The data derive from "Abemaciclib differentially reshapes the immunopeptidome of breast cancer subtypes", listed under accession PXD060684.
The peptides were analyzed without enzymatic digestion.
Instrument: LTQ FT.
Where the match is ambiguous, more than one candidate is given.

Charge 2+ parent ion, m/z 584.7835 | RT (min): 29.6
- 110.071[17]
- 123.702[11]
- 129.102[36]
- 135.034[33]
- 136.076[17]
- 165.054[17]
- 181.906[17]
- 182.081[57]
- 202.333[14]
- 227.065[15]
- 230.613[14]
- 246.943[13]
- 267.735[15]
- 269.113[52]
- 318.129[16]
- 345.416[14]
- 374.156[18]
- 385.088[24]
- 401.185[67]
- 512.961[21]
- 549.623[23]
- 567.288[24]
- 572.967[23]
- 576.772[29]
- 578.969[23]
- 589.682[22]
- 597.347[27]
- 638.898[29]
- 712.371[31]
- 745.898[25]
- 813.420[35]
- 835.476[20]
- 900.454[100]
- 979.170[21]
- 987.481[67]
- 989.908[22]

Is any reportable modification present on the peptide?
No.

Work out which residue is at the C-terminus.
It is tyrosine (Y).

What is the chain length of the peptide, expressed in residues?
It has 10 residues.

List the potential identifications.
AQRLQDTSSY
ID confidence: 99%

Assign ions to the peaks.
182.081  y1
269.113  y2
597.347  b5
712.371  b6
813.420  b7
900.454  b8
987.481  b9
136.076  immonium Y

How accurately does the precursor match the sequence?
Error in ppm: +0.4 (calculated m/z 584.7833).